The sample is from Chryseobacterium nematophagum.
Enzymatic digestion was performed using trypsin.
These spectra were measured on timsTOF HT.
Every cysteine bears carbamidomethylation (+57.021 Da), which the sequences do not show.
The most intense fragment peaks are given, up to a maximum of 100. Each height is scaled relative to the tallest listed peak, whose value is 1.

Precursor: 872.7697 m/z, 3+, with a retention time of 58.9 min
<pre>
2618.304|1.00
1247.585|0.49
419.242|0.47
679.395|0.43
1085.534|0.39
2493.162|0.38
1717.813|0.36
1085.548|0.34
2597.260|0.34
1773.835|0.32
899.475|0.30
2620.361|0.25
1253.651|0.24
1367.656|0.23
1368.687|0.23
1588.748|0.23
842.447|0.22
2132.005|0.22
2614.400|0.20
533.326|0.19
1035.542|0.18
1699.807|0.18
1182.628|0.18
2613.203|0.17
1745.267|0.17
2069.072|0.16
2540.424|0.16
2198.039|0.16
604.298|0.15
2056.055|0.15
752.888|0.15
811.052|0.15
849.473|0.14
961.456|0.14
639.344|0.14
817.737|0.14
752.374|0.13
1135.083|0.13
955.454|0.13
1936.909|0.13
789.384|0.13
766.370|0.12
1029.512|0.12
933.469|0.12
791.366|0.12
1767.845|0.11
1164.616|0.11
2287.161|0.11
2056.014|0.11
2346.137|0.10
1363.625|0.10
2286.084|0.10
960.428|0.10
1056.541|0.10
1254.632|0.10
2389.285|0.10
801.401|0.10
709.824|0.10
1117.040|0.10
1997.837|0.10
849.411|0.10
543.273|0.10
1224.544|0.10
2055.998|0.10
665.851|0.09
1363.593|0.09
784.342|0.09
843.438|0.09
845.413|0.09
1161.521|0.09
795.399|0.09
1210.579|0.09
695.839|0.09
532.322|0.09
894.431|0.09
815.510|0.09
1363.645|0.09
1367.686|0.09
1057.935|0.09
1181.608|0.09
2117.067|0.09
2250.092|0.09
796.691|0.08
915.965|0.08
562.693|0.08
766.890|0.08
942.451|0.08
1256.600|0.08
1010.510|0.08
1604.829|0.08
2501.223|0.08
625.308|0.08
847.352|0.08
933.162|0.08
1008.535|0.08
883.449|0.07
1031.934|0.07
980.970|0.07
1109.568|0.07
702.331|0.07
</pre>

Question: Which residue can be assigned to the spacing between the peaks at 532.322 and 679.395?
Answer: The gap is 147.073, which matches phenylalanine (F), residue mass 147.068.

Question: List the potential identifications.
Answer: IKENPGPLGQ(deam)FADYGEGYFIFPR
Match probability: 0.98
Also possible: -

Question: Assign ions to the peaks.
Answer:
- 419.242: y3
- 532.322: y4
- 543.273: y9++
- 639.344: b6
- 679.395: y5
- 766.370: b14++
- 791.366: y13++
- 842.447: y6
- 849.473: b8
- 899.475: y7
- 960.428: b18-H2O++
- 980.970: y17-NH3++
- 1010.510: y8-H2O
- 1035.542: b10
- 1085.548: y9
- 1164.616: b11-H2O
- 1182.628: b11
- 1253.651: b12
- 1363.625: y11
- 1368.687: b13
- 1588.748: b15
- 1699.807: b16-H2O
- 1717.813: b16
- 2132.005: y19
- 2198.039: b20